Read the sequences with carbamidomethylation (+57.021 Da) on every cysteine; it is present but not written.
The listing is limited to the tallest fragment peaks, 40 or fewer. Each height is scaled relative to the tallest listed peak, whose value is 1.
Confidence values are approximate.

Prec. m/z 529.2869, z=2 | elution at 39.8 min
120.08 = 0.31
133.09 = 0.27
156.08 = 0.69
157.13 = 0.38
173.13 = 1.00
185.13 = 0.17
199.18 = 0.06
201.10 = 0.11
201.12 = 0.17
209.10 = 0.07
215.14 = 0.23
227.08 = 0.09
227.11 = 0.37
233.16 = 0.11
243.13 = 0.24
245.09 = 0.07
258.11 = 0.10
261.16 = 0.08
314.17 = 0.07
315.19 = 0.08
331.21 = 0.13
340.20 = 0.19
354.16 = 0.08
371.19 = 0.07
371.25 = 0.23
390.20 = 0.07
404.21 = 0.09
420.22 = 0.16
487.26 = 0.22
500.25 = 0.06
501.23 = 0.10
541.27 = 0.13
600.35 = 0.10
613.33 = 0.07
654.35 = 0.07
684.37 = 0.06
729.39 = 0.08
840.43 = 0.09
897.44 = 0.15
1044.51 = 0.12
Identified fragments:
| m/z | ion |
|---|---|
| 156.08 | y(1) |
| 227.11 | y(2) |
| 340.20 | y(3) |
| 487.26 | y(4) |
| 600.35 | y(5) |
| 729.39 | y(6) |
| 201.12 | b(2) |
| 209.10 | y(2)-H2O |
| 840.43 | y(7)-NH3 |
| 420.22 | y(7)-H2O 2+ |
| 173.13 | a(2) |
| 157.13 | int LA-CO |
| 185.13 | int LA |
| 215.14 | int EL-CO |
| 233.16 | int LF-CO |
| 243.13 | int EL |
| 258.11 | int QE |
| 261.16 | int LF |
| 371.19 | int LQE |
| 390.20 | int ELF |
| 120.08 | imm F |
Candidate: SLQELFLAH [99%]
PTMs: none
Mass error: -1.1 ppm
Share of listed intensity explained: 71%
Cleavage: one end was not made by the enzyme
Order taken from the database: S1-L2

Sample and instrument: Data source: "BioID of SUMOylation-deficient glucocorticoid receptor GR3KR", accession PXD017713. Sample origin: Homo sapiens. Recorded for this sample: strain: Flp-In 293 T-REx; material: cells; genotype: BirA*-GR3KR SUMOylation-deficient glucocorticoid receptor (K277,293,703R), tetracycline-inducible; treatment: dexamethasone; time: 6 h; extract: Strep-Tactin biotin pull-down. Digestion protease: trypsin. Recorded with HCD fragmentation (instrument: LTQ Orbitrap Elite).